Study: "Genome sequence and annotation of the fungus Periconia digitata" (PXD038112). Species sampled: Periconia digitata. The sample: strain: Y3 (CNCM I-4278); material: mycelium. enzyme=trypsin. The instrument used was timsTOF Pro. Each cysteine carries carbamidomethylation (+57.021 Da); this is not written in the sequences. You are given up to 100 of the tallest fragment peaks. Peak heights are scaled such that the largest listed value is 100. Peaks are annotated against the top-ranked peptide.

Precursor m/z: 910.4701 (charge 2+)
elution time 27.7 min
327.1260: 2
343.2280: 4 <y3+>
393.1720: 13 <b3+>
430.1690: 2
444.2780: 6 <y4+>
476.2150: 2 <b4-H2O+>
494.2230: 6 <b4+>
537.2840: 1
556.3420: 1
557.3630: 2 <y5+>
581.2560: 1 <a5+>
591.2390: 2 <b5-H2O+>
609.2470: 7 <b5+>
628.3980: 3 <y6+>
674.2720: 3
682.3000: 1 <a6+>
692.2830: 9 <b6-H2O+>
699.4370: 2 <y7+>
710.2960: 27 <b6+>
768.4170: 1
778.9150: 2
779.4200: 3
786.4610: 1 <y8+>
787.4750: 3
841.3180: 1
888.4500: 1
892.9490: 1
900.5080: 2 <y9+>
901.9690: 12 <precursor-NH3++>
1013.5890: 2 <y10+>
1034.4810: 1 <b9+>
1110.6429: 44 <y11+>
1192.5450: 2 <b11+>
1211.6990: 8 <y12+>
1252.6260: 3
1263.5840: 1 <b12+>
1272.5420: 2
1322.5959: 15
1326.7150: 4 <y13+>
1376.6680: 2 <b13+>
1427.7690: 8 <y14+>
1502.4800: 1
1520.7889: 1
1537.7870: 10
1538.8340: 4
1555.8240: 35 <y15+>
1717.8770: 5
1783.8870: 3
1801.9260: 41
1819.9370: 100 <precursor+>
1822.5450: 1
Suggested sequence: TYQTDTPLNSAAITPVK (confidence 99%)
Elemental formula: C80H130N20O28
Precursor error: -5.9 ppm
Matched intensity: 74%
Bonds covered: 13 of 16
Organism: Periconia digitata
Observed mass: 1818.926 Da
Order taken from the database: T1-Y2, P15-K17